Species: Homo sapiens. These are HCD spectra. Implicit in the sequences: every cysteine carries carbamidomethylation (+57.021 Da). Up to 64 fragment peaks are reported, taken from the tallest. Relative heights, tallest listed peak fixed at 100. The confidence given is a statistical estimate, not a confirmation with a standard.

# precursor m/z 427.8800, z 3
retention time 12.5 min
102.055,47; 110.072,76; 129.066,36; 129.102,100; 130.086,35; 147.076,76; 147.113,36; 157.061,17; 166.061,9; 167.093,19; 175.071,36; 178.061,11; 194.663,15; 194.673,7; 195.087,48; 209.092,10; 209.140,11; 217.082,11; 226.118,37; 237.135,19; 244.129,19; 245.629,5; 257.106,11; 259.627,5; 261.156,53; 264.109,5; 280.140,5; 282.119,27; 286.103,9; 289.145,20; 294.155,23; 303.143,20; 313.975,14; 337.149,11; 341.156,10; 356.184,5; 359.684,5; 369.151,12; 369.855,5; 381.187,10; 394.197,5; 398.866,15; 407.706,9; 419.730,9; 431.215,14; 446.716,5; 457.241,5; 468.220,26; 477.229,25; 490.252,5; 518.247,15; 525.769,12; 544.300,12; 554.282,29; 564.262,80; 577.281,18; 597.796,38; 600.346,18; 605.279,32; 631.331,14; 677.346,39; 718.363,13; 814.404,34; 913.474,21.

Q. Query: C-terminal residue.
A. That is lysine (K).

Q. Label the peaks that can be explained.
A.
102.06 E immonium
110.07 H immonium
129.10 y1-H2O
130.09 y1-NH3
147.08 a2
147.11 y1
157.06 b2-H2O
167.09 internal GH-CO
175.07 b2
195.09 internal GH
209.14 internal HV-CO
217.08 internal SE
237.14 internal HV
244.13 y2-NH3
261.16 y2
264.11 internal SGH-H2O
282.12 internal SGH
294.16 internal GHV
303.14 b6^2+
341.16 a4
359.68 b7^2+
369.15 b4
369.86 y10^3+
381.19 internal SGHV
394.20 b8-H2O^2+
398.87 y11^3+
407.71 y7^2+
431.22 internal GHVH
446.72 b9^2+
457.24 y8^2+
468.22 b5
477.23 y4
525.77 y9^2+
554.28 y10^2+
564.26 y5
577.28 a6
597.80 y11^2+
605.28 b6
677.35 y6
718.36 b7
814.40 y7
913.47 y8

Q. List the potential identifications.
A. SSGHVHLSSENK
Est. probability: 90%
Other contenders: none close